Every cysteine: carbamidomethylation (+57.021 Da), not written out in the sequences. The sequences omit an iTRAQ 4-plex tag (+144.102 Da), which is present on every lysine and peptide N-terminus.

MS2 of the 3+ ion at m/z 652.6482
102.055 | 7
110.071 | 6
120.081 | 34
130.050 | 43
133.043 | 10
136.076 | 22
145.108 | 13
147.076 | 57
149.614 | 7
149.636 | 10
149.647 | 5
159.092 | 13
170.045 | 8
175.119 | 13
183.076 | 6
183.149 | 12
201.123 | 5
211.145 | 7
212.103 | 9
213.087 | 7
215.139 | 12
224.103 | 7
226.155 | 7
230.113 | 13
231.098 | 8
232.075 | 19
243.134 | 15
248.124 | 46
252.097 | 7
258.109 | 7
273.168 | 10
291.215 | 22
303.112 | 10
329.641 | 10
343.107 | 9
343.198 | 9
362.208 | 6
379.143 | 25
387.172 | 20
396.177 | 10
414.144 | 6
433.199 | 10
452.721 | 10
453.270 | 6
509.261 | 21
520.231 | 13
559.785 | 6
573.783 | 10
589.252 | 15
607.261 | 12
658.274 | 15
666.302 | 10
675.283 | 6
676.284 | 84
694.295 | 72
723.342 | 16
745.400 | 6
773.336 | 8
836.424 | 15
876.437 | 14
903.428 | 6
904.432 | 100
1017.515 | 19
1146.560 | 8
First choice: QCSSSPLLEACAFLTQ [0.99]
Modifications: only the fixed ones | Theoretical neutral mass: 1954.9250 Da | Mass error: -1.2 ppm | Protein: Lactotransferrin (Ltf, P08071) | Species: Mus musculus | Neutral mass: 1954.923 Da | Order taken from the database: P6-L7, A10-L14
Ion assignments:
147.08 → y1 +Q
248.12 → y2 +T
273.17 → b1 +Q
433.20 → b2 +C
520.23 → b3 +S
607.26 → b4 +S
694.30 → b5 +S
904.43 → b7 +PL
1017.52 → b8 +L
1146.56 → b9 +E
130.05 → y1-NH3
230.11 → y2-H2O
231.10 → y2-NH3
343.20 → y3-H2O
589.25 → b4-H2O
676.28 → b5-H2O
773.34 → b6-H2O
666.30 → a5
876.44 → a7
183.15 → internal-PL-CO
211.15 → internal-PL
215.14 → internal-LT
232.08 → internal-AC
243.13 → internal-LE
303.11 → internal-ACA
362.21 → internal-FLT
379.14 → internal-CAF
453.27 → internal-PLLE
102.06 → imm(E)
120.08 → imm(F)
133.04 → imm(C(cam))
145.11 → whole tag

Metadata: The sample was taken from Mus musculus. Conditions of this sample: material: sperm; itraq mix: Cmtm4 knockout and wild type. Proteolysis: trypsin. Spectra from Q Exactive.